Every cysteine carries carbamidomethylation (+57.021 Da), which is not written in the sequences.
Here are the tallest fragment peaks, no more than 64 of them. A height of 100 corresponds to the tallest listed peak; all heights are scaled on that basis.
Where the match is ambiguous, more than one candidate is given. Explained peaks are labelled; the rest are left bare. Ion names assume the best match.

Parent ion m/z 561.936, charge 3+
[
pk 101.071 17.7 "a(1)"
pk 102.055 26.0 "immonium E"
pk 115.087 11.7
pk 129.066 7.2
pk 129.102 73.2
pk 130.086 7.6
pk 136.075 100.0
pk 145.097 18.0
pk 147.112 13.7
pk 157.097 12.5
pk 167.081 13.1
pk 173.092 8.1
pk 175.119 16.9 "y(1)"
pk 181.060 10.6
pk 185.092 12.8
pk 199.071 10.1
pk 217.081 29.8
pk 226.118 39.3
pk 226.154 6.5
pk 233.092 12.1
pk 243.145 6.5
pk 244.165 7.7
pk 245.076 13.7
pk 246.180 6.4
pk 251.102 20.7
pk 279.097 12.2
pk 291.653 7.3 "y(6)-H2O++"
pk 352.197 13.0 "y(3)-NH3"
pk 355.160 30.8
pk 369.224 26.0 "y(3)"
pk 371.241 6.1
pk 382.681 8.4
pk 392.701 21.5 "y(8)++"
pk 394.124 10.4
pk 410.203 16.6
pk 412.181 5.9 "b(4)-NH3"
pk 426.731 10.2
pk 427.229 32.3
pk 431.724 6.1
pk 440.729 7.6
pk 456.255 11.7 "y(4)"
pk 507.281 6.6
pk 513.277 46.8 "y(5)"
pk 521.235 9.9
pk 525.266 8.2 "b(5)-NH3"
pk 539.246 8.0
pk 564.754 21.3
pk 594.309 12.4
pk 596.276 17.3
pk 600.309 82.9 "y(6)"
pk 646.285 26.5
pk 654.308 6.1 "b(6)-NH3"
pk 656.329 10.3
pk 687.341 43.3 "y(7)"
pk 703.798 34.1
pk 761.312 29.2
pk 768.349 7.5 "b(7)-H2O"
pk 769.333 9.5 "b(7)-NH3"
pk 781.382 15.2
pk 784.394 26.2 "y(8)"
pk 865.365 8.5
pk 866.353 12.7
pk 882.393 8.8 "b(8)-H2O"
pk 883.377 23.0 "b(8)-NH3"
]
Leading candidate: QN[+0.9840]GKLEDNPSSGSPPR
Confidence: 90%
Modified residues: deamidation on N2 | Calculated mass: 1682.7860 Da | Intensity explained: 34% | Protein match: CTD small phosphatase-like protein 2 (CTDSPL2, Q05D32) | Location: 122-137 | Species: Homo sapiens | Observed mass: 1682.786 Da

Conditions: This one is from Homo sapiens. Recorded for this sample: method: strong cation exchange fractionation; extract: strong cation exchange peptide fraction; fraction: SCX fraction 3. Protease for the digest: trypsin. Dissociation method: HCD.